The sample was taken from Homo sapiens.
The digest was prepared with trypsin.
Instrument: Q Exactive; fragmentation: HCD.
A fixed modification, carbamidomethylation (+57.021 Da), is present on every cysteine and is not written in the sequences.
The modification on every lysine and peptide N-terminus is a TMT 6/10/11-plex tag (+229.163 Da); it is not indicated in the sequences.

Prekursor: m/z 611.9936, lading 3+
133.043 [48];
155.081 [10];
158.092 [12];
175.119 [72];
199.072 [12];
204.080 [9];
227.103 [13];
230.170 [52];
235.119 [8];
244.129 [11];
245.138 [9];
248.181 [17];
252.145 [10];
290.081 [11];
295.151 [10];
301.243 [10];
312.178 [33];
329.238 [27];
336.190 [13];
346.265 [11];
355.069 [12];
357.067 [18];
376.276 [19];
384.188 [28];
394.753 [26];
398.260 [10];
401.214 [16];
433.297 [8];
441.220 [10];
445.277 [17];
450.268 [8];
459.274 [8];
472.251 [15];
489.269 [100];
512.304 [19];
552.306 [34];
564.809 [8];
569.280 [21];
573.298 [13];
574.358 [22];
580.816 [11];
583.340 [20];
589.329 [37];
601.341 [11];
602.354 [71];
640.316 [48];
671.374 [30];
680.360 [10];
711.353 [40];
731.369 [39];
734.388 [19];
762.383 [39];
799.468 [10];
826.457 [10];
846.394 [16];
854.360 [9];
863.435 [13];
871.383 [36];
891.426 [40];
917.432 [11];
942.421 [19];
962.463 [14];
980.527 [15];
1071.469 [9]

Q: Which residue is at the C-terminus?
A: R, that is, arginine.

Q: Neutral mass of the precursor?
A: The neutral mass is 1832.959 Da, from (m/z − 1.00728) × 3.

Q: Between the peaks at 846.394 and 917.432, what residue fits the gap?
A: The gap is 71.038, which matches alanine (A), residue mass 71.037.

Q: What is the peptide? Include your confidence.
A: RYGPLTADGTTAPER, probability 99%

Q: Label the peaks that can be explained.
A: 175.119: y1; 401.214: y3; 472.251: y4; 573.298: y5; 731.369: y7; 846.394: y8; 917.432: y9; 459.274: b6(2+); 552.306: b8(2+); 580.816: b9(2+); 158.092: y1-NH3; 384.188: y3-NH3; 589.329: b3-NH3; 799.468: b5-NH3; 450.268: b6-H2O(2+); 230.170: cleaved tag

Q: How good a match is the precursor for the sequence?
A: The error is +0.3 ppm, given a calculated m/z of 611.9934.

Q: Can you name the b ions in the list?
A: b6, b8 and b9.